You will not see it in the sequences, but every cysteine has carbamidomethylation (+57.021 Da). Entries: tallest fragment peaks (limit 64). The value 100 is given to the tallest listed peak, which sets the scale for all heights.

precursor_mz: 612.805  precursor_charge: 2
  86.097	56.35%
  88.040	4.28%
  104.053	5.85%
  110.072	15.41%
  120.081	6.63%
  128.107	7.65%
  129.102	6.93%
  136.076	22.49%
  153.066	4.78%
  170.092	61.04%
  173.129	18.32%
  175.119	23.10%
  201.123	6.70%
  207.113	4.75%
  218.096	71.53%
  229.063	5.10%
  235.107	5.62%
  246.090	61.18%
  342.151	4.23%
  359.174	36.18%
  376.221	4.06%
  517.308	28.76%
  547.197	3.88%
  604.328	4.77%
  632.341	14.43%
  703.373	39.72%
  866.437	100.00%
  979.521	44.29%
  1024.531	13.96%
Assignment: NMIYADSAALR (0.99)
Mods: none; Elemental formula: C52H85N15O17S; Monoisotopic mass: 1223.5969 Da; Matched intensity: 77%; Bonds covered: 6 of 10; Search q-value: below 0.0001; Neutral mass: 1223.595 Da; Residues the ladder does not order: N1-M2, S7-L10
Peak labels:
  86.097	56.35% <Imm-L/I>
  88.040	4.28% <Imm-D>
  104.053	5.85% <Imm-M>
  110.072	15.41% <unknown>
  120.081	6.63% <unknown>
  128.107	7.65% <unknown>
  129.102	6.93% <unknown>
  136.076	22.49% <Imm-Y>
  153.066	4.78% <unknown>
  170.092	61.04% <unknown>
  173.129	18.32% <unknown>
  175.119	23.10% <y1>
  201.123	6.70% <unknown>
  207.113	4.75% <internal YA-CO>
  218.096	71.53% <a2>
  229.063	5.10% <b2-NH3>
  235.107	5.62% <internal YA>
  246.090	61.18% <b2>
  342.151	4.23% <b3-NH3>
  359.174	36.18% <b3>
  376.221	4.06% <unknown>
  517.308	28.76% <y5>
  547.197	3.88% <unknown>
  604.328	4.77% <unknown>
  632.341	14.43% <y6>
  703.373	39.72% <y7>
  866.437	100.00% <y8>
  979.521	44.29% <y9>
  1024.531	13.96% <unknown>

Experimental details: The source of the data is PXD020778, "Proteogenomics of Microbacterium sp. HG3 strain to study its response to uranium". Derived from Microbacterium sp. The study examines the proteome of Microbacterium sp. HG3 exposed to 10 µM uranyl nitrate compared with unexposed control cultures. Samples were taken 30 min, 4 h and 24 h after exposure, and spectra were searched against a protein database derived from the strain's complete genome. The sample: strain: HG3. Cleaved with trypsin. What were the spectra measured on? Q Exactive HF.